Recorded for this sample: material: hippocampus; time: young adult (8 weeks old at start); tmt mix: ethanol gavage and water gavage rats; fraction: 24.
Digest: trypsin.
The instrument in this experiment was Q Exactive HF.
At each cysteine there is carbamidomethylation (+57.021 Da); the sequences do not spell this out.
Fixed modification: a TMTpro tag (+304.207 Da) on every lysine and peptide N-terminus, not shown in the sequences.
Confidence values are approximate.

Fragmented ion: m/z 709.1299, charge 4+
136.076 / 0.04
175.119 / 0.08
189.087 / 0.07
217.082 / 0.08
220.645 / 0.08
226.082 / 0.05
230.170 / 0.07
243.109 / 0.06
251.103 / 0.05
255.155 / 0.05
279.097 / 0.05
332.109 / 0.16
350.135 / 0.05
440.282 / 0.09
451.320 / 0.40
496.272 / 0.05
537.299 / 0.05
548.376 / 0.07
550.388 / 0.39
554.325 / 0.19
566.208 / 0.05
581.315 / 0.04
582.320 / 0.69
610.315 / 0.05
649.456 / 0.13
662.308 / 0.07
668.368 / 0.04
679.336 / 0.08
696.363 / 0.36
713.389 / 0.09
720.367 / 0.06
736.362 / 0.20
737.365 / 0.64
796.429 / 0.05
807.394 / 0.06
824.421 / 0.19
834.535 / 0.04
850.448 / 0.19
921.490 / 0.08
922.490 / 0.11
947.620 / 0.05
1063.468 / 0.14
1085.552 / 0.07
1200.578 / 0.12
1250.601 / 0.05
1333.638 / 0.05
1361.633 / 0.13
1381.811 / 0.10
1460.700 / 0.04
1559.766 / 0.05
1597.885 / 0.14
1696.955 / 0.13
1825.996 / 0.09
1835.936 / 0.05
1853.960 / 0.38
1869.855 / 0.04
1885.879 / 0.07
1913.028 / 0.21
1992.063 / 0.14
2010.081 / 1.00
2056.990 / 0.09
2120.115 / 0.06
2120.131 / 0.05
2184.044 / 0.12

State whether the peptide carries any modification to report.
No, none.

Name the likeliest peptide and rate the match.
{"NYNQPSEVTDRYDLGQVVK": "99%"}

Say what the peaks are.
136.076: immonium Y
189.087: internal SE-CO
217.082: internal SE
243.109: internal NQ
251.103: internal YD-CO
279.097: internal YD
451.320: y1
550.388: y2
554.325: a2
582.320: b2
649.456: y3
668.368: a3
679.336: b3-NH3
696.363: b3
713.389: y16(3+)
796.429: a4
807.394: b4-NH3
824.421: b4
834.535: y5
947.620: y6
1381.811: y9
1597.885: y11
1696.955: y12
1825.996: y13
1869.855: b13-NH3
1913.028: y14
1992.063: y15-H2O
2010.081: y15
2056.990: b15
2120.131: y16-H2O

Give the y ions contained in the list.
y1, y2, y3, y5, y6, y9, y11, y12, y13, y14, y15 and y16.